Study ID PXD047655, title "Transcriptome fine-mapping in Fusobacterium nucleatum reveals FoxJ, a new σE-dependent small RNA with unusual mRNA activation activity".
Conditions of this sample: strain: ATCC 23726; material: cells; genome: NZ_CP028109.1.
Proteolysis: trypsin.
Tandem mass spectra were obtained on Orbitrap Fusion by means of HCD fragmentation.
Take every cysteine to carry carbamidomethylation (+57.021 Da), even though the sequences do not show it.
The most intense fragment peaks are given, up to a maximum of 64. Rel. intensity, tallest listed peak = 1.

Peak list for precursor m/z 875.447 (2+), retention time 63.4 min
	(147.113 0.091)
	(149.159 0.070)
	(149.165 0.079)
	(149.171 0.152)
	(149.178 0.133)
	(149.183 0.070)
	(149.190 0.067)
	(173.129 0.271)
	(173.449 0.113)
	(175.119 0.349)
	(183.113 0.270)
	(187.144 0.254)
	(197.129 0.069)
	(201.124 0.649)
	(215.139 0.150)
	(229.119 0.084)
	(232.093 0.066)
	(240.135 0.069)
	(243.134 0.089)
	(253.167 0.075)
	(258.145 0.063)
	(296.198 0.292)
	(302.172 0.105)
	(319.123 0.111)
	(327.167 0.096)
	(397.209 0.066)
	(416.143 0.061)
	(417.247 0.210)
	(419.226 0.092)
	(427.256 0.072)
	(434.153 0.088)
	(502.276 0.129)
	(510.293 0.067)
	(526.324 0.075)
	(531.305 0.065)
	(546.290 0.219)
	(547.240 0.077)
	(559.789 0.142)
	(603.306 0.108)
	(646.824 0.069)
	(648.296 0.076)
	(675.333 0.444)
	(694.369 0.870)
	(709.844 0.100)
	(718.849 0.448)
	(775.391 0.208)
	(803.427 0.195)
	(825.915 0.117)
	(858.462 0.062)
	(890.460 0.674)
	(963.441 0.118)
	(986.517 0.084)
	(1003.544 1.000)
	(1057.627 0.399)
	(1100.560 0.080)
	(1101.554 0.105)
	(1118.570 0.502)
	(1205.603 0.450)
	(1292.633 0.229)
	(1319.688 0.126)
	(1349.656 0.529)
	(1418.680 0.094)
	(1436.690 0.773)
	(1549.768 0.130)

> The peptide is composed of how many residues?
16 residues in total.

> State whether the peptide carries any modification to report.
Yes. Mods: deamidation on N8.

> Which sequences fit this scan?
1) VTISGSSN(+0.98)LSKEEIER (prob. 99%)

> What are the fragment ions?
175.119 is y1, 417.247 is y3, 546.290 is y4, 675.333 is y5, 803.427 is y6, 890.460 is y7, 1003.544 is y8, 502.276 is y8 2+, 1118.570 is y9, 559.789 is y9 2+, 1205.603 is y10, 603.306 is y10 2+, 1292.633 is y11, 646.824 is y11 2+, 1349.656 is y12, 1436.690 is y13, 718.849 is y13 2+, 1549.768 is y14, 775.391 is y14 2+, 825.915 is y15 2+, 201.124 is b2, 986.517 is y8-NH3, 1100.560 is y9-H2O, 1101.554 is y9-NH3, 1418.680 is y13-H2O, 709.844 is y13-H2O 2+, 183.113 is b2-H2O, 296.198 is b3-H2O, 173.129 is a2, 187.144 is int(TI-CO), 197.129 is int(TI-H2O), 215.139 is int(TI), 229.119 is int(N(+0.98)L), 232.093 is int(SGS), 240.135 is int(KE-H2O), 243.134 is int(EI), 258.145 is int(KE), 302.172 is int(TIS), 319.123 is int(SGSS)